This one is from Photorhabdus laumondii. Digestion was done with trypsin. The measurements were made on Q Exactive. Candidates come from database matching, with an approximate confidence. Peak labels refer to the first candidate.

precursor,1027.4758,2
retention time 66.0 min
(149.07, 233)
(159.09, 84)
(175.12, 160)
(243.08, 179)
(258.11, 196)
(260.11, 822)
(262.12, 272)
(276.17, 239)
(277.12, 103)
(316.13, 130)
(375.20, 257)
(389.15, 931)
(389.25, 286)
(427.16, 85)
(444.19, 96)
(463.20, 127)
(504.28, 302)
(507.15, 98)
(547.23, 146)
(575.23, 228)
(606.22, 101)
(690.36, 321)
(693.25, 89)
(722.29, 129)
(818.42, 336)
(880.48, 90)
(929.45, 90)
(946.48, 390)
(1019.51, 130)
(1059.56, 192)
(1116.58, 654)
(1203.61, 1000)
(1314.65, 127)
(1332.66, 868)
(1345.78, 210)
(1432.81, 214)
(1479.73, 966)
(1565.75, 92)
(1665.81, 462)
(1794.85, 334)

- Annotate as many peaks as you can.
  159.09 -> immonium W, 175.12 -> y1, 243.08 -> b2-17, 258.11 -> internal-QE, 260.11 -> b2, 276.17 -> y2, 277.12 -> internal-FE, 316.13 -> internal-EW, 389.15 -> b3, 389.25 -> y3, 444.19 -> internal-QEW, 463.20 -> internal-EWF, 504.28 -> y4, 547.23 -> a4, 575.23 -> b4, 690.36 -> y5, 722.29 -> b5, 818.42 -> y6, 929.45 -> y7-17, 946.48 -> y7, 1059.56 -> y8, 1116.58 -> y9, 1203.61 -> y10, 1314.65 -> y11-18, 1332.66 -> y11, 1479.73 -> y12, 1665.81 -> y13, 1794.85 -> y14

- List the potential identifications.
  #1 MQEWFESGLQQWDITR | 0.99

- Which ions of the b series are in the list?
  b2, b3, b4 and b5.

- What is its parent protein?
  Methionine--tRNA ligase (metG, Q7N6J6), residues 219 to 234.

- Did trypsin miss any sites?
  No, none.